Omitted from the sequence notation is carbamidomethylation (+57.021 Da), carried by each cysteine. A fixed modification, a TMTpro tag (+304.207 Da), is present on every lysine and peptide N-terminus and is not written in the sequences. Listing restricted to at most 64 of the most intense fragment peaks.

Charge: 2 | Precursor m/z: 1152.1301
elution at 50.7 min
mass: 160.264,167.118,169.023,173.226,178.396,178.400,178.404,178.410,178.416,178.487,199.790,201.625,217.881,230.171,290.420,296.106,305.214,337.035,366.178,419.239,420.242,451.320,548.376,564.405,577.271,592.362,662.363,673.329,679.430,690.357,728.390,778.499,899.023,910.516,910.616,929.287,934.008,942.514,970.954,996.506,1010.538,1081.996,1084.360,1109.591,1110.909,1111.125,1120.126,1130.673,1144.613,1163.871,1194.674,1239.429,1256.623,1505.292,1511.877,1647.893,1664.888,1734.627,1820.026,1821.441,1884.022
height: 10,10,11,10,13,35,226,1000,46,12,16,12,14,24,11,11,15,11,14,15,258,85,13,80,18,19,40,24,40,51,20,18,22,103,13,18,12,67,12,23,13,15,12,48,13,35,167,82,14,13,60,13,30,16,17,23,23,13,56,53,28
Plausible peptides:
#1 DPPNGPNLPM[Oxidation]ATVDIK, probability 99%
Calculated monoisotopic mass: 2302.2488 Da | Bond coverage: 8 of 15 | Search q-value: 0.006 | Species: Homo sapiens
Assignments: 305.214 -> cleaved tag; 366.178 -> internal PPNG; 420.242 -> b_1; 451.320 -> y_1; 564.405 -> y_2; 577.271 -> internal PPNGPN; 679.430 -> y_3; 728.390 -> b_4; 778.499 -> y_4; 910.516 -> y_15-CH4SO++; 934.008 -> y_15-NH3++; 942.514 -> y_15++; 996.506 -> b_7; 1109.591 -> b_8; 1120.126 -> prec-CH4SO++; 1130.673 -> y_8-CH4SO; 1194.674 -> y_8; 1511.877 -> y_12-CH4SO; 1820.026 -> y_15-CH4SO; 1884.022 -> y_15

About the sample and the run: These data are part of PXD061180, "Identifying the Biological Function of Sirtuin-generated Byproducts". The biological material was derived from Homo sapiens. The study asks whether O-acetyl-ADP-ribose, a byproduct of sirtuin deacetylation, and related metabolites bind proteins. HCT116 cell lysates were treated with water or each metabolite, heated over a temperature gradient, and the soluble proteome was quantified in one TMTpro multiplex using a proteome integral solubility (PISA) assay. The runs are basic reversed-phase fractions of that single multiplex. Experimental condition: strain: HCT116; material: cell lysate; extract: soluble fraction after 48-58 °C heat gradient; multiplexed treatments: water control, O-acetyl-ADP-ribose, ADP-ribose, nicotinamide, NAD, AMP (1 mM each). The enzyme used for digestion was trypsin. Spectra from Orbitrap Fusion Lumos, fragmentation method HCD.